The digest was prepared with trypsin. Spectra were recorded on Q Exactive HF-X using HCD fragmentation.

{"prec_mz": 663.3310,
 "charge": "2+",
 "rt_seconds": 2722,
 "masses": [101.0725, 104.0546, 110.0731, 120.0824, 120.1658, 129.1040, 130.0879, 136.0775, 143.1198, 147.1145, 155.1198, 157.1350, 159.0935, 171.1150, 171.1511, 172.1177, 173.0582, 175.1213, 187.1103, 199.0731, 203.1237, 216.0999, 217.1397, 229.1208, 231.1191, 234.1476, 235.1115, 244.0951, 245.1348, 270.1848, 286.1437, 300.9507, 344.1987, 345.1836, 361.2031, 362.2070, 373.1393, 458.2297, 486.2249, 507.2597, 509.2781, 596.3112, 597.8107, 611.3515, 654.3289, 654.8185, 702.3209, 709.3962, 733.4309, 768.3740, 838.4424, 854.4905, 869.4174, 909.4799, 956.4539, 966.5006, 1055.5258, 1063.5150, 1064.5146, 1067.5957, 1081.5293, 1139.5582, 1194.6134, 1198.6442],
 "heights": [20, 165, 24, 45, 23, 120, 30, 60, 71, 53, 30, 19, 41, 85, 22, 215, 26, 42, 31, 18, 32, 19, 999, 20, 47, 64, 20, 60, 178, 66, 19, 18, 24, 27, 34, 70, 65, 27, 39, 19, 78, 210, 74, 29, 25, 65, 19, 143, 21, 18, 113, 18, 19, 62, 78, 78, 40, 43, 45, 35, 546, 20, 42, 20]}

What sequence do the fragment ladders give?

For the precursor at m/z 663.3310 in charge state 2+, the neutral mass is 1324.647 Da.

With water plus a proton (19.018) as the starting point, the y ladder from the C-terminus reads:
y1 147.1145: +128.0967 = K
y2 234.1476: +87.0331 = S
y3 362.2070: +128.0594 = Q
y4 509.2781: +147.0711 = F
y5 596.3112: +87.0331 = S
y6 709.3962: +113.0850 = L/I
y7 838.4424: +129.0462 = E
y8 909.4799: +71.0375 = A
y9 966.5006: +57.0207 = G
y10 1081.5293: +115.0287 = perhaps D
y11 1194.6134: +113.0841 = L/I
What remains between the final y ion and the whole peptide (MH+)? 131.04 = M

Result: ML[gap 115.0287]GAELSFQSK, incomplete where a mass is shown. L stands for leucine or isoleucine, which have the same mass.

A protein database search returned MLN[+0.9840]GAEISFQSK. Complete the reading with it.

The gap of 115.0287 is N[+0.9840], calculated 115.027.
Calculated mass 1324.633 Da; observed 1324.647 Da.

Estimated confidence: 99%
Peaks accounted for:
217.1397: a(2)
1081.5293: y(10)
596.3112: y(5)
245.1348: b(2)
104.0546: immonium M
709.3962: y(6)
129.1040: y(1)-H2O
838.4424: y(7)
966.5006: y(9)
509.2781: y(4)
597.8107: y(11)^2+
362.2070: y(3)
373.1393: int N[+0.9840]GAE
654.8185: precursor-NH3^2+
234.1476: y(2)
909.4799: y(8)
244.0951: int N[+0.9840]GA
147.1145: y(1)
1064.5146: y(10)-H2O iso1
120.0824: immonium F
1063.5150: y(10)-H2O
1194.6134: y(11)
130.0879: y(1)-NH3
345.1836: y(3)-NH3
173.0582: int N[+0.9840]G
654.3289: precursor-H2O^2+
344.1987: y(3)-H2O
229.1208: int LN[+0.9840]
101.0725: immonium Q
235.1115: int SF
286.1437: int LN[+0.9840]G
216.0999: int QS